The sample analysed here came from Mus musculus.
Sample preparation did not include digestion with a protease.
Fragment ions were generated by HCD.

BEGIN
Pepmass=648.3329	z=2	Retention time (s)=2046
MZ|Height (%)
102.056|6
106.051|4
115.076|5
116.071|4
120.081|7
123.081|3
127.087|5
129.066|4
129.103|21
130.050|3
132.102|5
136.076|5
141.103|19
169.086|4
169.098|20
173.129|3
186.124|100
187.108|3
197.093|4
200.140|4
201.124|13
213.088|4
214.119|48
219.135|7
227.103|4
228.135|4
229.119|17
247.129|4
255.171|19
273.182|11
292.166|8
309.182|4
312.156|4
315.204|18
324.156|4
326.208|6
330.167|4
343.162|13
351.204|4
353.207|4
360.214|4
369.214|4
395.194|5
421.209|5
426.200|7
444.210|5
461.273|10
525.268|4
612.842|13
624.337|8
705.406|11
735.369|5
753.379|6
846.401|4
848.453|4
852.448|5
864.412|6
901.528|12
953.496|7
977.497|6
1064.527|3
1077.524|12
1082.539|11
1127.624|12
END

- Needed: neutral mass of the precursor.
  The value is 1294.651 Da, the product of (m/z − 1.00728) and 2.

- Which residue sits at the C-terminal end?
  Serine, S.

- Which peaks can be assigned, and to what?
  immonium E (102.06), y1 (106.05), immonium Y (136.08), a2 (186.12), b2-NH3 (197.09), internal NI-CO (200.14), y2-H2O (201.12), b2 (214.12), y2 (219.14), internal NI (228.14), internal VE (229.12), internal YK (292.17), internal VET-H2O (312.16), internal VET (330.17), b3 (343.16), internal EYK (421.21), b4-H2O (426.20), b4 (444.21), y4 (461.27), b5-H2O (525.27), y5 (624.34), y6-H2O (735.37), y6 (753.38), y7 (852.45), y8 (953.50), y9-H2O (1064.53), b9 (1077.52), y9 (1082.54)

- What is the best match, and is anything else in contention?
  NVETVEYKNIS [0.99]
Further peaks fit a co-eluting peptide: APPEPVPPPRAAP [z=2] - y1 (116.07), b2 (169.10), y2 (187.11), b4 (395.19), y7 (705.41), y9 (901.53), y11 (1127.62)